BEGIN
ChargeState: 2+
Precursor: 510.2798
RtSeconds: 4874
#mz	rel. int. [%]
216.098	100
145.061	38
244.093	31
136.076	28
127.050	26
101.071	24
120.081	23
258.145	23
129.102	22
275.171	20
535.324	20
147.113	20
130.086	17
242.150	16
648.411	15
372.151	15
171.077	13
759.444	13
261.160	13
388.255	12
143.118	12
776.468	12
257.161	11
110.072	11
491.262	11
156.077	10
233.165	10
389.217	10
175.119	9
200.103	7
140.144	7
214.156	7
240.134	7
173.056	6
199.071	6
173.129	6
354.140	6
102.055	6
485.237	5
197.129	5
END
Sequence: (cam)-DAQIFIQK
Estimated confidence: toss-up, 45%
Could also be: (cam)-DAQLFIQK (toss-up, 45%)
I/L variants: identical fragment masses.
Precursor neutral mass: 1018.545 Da
Interpreted peaks (first sequence):
101.071	imm Q
120.081	imm F
129.102	y1-H2O
130.086	y1-NH3
145.061	a1
147.113	y1
173.056	b1
200.103	int AQ
214.156	int QI-CO
216.098	a2
233.165	int IF-CO
242.150	int QI
244.093	b2
257.161	y2-H2O
258.145	y2-NH3
261.160	int IF
275.171	y2
354.140	b3-H2O
372.151	b3
388.255	y3
389.217	int QIF
485.237	b4
535.324	y4
648.411	y5
759.444	y6-NH3
776.468	y6

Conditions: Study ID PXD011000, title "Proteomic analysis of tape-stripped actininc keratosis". The biological material was derived from Homo sapiens. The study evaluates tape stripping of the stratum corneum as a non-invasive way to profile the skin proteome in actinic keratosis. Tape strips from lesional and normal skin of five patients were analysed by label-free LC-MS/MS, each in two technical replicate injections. Experimental condition: material: skin stratum corneum (tape strip); clinical group: actinic keratosis lesion. Digestion of the proteins employed trypsin. Fragment spectra were generated by HCD and measured on Q Exactive.